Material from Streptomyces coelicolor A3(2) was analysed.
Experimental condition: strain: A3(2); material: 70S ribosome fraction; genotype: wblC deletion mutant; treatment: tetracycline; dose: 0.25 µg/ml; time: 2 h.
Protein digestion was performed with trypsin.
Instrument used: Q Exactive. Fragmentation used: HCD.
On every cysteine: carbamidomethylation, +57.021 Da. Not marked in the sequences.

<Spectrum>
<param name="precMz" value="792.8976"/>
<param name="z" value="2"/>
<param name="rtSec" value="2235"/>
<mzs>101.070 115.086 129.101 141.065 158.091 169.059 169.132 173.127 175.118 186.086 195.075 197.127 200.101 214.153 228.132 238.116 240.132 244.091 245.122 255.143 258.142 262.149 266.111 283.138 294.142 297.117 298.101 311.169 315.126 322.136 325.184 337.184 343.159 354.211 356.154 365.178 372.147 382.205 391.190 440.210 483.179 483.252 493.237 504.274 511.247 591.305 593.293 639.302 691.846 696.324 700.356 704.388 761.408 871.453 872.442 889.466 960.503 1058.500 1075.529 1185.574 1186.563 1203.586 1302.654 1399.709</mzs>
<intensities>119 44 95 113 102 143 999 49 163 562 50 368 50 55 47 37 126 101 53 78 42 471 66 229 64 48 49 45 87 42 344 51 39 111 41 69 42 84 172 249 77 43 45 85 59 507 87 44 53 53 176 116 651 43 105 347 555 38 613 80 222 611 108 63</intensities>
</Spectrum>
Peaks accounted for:
175.118 → y1 +R
262.149 → y2 +S
391.190 → y3 +E
504.274 → y4 +I
591.305 → y5 +S
704.388 → y6 +I
761.408 → y7 +G
889.466 → y8 +Q
960.503 → y9 +A
1075.529 → y10 +D
1203.586 → y11 +Q
1302.654 → y12 +V
1399.709 → y13 +P
700.356 → y13++
186.086 → b2 +AN
283.138 → b3 +P
382.205 → b4 +V
696.324 → b7 +QDA
245.122 → y2-NH3
871.453 → y8-H2O
872.442 → y8-NH3
1058.500 → y10-NH3
1185.574 → y11-H2O
1186.563 → y11-NH3
593.293 → y11-H2O++
691.846 → y13-NH3++
169.059 → b2-NH3
266.111 → b3-NH3
365.178 → b4-NH3
493.237 → b5-NH3
158.091 → a2
255.143 → a3
354.211 → a4
169.132 → internal-PV-CO
197.127 → internal-PV
200.101 → internal-AQ
228.132 → internal-VQ
240.132 → internal-GIS-H2O
244.091 → internal-QD
258.142 → internal-GIS
311.169 → internal-NPV
315.126 → internal-QDA
325.184 → internal-PVQ
343.159 → internal-VQD
372.147 → internal-DAQG
440.210 → internal-PVQD
511.247 → internal-PVQDA
639.302 → internal-PVQDAQ
101.070 → imm Q
Likeliest peptide: ANPVQDAQGISIESR
Reliability: 99%
Other contenders: n/a
Molecular formula: C65H109N21O25 | Monoisotopic mass: 1583.7903 Da | Matched intensity: 92% | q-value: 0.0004 | Source protein: Translation initiation factor IF-2 (infB, Q8CJQ8) | Residues: 701-715 | Observed mass: 1583.781 Da | Order not shown by the fragments: A1-N2